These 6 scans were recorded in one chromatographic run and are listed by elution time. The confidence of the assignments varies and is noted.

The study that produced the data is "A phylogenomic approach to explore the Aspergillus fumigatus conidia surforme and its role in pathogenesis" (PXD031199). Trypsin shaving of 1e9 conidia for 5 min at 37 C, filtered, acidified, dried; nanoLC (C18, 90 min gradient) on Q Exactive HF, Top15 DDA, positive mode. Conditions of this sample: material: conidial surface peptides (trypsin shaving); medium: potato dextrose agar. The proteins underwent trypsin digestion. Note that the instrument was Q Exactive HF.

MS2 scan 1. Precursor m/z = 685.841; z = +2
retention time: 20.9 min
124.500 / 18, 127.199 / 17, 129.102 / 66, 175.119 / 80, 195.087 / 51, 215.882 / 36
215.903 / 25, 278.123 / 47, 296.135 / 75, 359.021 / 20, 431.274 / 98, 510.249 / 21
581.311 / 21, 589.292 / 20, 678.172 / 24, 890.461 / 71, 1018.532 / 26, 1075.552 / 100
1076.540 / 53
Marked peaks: 175.12 is y1+ +R | 431.27 is y4+ +AGK | 890.46 is y9+ | 1018.53 is y10+ +Q | 1075.55 is y11+ +G | 296.14 is b3+ +SAH | 278.12 is b3-H2O+ | 195.09 is int. HG
Possible peptides:
  SAHGQGSVTDAGKR | 0.90
Monoisotopic mass: 1369.6698 Da | Bond coverage: 5 of 13 | Protein: Galactose oxidase (ALT_3262, A0AAN4PGI6) | Residues the ladder does not order: S1-H3, G6-D10, A11-K13

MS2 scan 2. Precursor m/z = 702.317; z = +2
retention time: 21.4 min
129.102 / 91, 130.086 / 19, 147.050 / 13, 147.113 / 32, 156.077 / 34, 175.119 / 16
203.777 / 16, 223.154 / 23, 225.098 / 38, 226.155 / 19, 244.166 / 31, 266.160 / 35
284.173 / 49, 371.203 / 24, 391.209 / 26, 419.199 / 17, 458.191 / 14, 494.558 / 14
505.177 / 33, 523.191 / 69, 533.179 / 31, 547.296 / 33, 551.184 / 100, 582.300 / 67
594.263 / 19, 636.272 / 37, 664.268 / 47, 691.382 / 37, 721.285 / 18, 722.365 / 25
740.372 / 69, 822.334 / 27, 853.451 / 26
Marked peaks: 147.11 is y1+ +K | 284.17 is y2+ +H | 371.20 is y3+ +S | 582.30 is y5+ +PN | 740.37 is y7+ +GT | 853.45 is y8+ +I | 551.18 is b6+ | 664.27 is b7+ +I | 721.29 is b8+ +G | 822.33 is b9+ +T | 129.10 is y1-H2O+ | 130.09 is y1-NH3+ | 266.16 is y2-H2O+ | 722.37 is y7-H2O+ | 533.18 is b6-H2O+ | 523.19 is a6+ | 636.27 is a7+ | 225.10 is int. SH
Possible peptides:
  D(-h2o)DGGSHIGTPNSHK | 0.45
  DD(-h2o)GGSHIGTPNSHK | 0.45
The doubt is over which residue is modified.

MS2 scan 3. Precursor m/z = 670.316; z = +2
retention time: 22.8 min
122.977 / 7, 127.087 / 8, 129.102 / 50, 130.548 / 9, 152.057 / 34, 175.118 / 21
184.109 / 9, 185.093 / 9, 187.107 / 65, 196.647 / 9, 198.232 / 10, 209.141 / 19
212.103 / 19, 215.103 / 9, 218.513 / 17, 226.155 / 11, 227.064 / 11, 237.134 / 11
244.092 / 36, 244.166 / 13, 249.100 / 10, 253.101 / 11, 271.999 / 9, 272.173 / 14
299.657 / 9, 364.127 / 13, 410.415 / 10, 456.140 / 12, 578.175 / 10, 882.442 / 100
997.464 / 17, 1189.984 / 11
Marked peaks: 175.12 is y1+ +R | 272.17 is y2+ +P | 882.44 is y8+ | 997.46 is y9+ +D | 215.10 is b2+ +DV | 187.11 is a2+
Possible peptides:
  DVQDPNPSQSPR | 0.85
Monoisotopic mass: 1338.6164 Da | Bond coverage: 5 of 11 | Protein: Succinate dehydrogenase [ubiquinone] iron-sulfur subunit, mitochondrial (NFIA_076860, A1DEE7) | Residues the ladder does not order: D1-V2, P5-S10

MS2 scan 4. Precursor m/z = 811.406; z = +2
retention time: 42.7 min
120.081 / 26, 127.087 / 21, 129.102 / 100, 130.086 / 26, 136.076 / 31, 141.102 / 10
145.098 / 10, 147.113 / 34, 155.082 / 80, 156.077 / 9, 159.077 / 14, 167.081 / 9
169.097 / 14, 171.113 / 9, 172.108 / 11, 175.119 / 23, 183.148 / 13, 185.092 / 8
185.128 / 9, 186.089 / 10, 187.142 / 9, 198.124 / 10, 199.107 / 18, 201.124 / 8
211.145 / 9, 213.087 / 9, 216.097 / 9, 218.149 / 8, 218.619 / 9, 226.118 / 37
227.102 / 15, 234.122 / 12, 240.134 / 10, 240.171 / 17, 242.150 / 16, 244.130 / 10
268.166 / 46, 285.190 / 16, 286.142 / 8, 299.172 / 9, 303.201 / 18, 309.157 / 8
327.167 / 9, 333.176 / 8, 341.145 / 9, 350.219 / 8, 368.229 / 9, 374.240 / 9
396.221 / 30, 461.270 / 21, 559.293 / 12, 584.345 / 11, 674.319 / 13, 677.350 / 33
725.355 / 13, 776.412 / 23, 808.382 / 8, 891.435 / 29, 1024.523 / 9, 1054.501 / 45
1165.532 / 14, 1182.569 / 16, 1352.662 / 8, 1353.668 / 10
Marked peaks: 147.11 is y1+ +K | 303.20 is y3+ +GV | 374.24 is y4+ +A | 461.27 is y5+ +S | 677.35 is y7+ +SE | 776.41 is y8+ +V | 891.44 is y9+ +D | 1054.50 is y10+ +Y | 1182.57 is y11+ +Q | 1352.66 is y13+ +GL | 725.36 is y14++ +P | 327.17 is b4+ | 129.10 is y1-H2O+ | 130.09 is y1-NH3+ | 285.19 is y3-H2O+ | 1165.53 is y11-NH3+ | 155.08 is b2-H2O+ | 309.16 is b4-H2O+ | 145.10 is a2+ | 242.15 is a3+ | 299.17 is a4+ | 216.10 is int. SAG | 268.17 is int. PGL | 396.22 is int. PGLQ | 136.08 is imm. Y | 1353.67 is y13+ iso1
Possible peptides:
  ATPGLQYDVSESAGVK | 0.99
Monoisotopic mass: 1620.7995 Da | Bond coverage: 12 of 15 | Residues the ladder does not order: A1-T2, S10-E11, G14-V15

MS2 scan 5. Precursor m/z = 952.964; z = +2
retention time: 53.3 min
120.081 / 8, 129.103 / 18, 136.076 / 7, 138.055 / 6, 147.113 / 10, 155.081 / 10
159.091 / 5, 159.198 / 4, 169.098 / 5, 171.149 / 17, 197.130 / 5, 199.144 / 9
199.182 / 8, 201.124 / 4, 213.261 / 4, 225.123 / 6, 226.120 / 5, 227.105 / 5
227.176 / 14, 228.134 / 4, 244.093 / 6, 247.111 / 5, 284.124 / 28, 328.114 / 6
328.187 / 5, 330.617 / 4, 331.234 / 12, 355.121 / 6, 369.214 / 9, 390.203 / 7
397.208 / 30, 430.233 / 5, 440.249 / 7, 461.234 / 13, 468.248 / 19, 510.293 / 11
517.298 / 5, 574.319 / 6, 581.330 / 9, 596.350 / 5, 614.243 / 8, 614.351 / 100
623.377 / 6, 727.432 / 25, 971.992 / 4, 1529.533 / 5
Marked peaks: 147.11 is y1+ +K | 390.20 is y3+ +NE | 461.23 is y4+ +A | 574.32 is y5+ +I | 199.14 is b2+ +VV | 328.19 is b3+ +E | 129.10 is y1-H2O+ | 171.15 is a2+
Possible peptides:
  VVEENELEM(ox)EIIANEK | 0.85
Monoisotopic mass: 1903.9085 Da | Bond coverage: 6 of 15 | Residues the ladder does not order: E4-I11, N14-E15

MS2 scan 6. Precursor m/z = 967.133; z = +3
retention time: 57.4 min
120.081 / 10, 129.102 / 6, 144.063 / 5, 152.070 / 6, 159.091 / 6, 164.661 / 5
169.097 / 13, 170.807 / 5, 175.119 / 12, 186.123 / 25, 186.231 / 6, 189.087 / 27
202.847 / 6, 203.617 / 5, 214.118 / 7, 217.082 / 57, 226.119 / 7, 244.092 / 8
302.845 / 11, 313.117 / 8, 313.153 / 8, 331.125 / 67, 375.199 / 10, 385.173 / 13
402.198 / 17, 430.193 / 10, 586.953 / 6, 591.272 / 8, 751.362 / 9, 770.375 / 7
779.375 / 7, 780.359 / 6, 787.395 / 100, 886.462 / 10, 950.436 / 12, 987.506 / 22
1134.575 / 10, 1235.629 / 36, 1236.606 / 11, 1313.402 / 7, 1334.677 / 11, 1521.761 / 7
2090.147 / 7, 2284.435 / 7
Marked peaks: 175.12 is y1+ +R | 375.20 is y3+ +AE | 591.27 is y5+ +SQ(deam) | 787.40 is y7+ +PV | 886.46 is y8+ +V | 987.51 is y9+ +T | 1134.58 is y10+ +F | 1235.63 is y11+ +T | 217.08 is b2+ +SE | 331.13 is b3+ +N | 430.19 is b4+ +V | 313.12 is b3-H2O+ | 189.09 is a2+ | 402.20 is a4+ | 169.10 is int. PA | 186.12 is int. NV-CO | 214.12 is int. NV | 226.12 is int. PAG | 244.09 is int. EN | 313.15 is int. PAGS | 120.08 is imm. F | 159.09 is imm. W
Possible peptides:
  SENVPAGSIESHGNWVTFTVPVSQ(deam)AER | 0.85
Monoisotopic mass: 2898.3784 Da | Bond coverage: 11 of 26 | Residues the ladder does not order: S1-E2, P5-V16, P21-V22, S23-Q24, A25-E26